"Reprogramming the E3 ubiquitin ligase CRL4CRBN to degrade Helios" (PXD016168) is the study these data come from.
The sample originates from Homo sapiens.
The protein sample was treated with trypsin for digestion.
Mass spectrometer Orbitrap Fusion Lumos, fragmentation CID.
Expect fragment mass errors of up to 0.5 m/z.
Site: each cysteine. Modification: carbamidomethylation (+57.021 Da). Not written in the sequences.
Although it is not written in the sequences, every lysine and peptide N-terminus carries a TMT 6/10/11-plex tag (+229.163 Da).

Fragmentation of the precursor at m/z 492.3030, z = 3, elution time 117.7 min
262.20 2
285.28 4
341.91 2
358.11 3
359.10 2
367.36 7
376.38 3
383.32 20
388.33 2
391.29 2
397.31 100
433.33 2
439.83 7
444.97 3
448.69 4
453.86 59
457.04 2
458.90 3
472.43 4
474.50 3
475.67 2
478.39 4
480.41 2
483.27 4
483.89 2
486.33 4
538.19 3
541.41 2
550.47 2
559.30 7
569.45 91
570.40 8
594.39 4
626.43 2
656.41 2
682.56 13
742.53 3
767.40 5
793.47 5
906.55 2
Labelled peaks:
* 569.45 = y(5)
* 285.28 = y(5)++
* 682.56 = y(6)
* 458.90 = y(8)++
* 656.41 = b(4)
* 793.47 = b(5)
* 397.31 = b(5)++
* 906.55 = b(6)
* 453.86 = b(6)++
* 594.39 = b(9)++
* 383.32 = y(3)-H2O
* 541.41 = b(3)-H2O
* 570.40 = y(5) M+1
First choice: ELSPHLPALIR (0.99)
Mods: only the fixed ones; Elemental formula: C65[13C]4H116N17[15N]O17; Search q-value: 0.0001; Protein's organism: Homo sapiens; Neutral mass: 1473.887 Da; Order taken from the database: E1-S3, P7-L9, I10-R11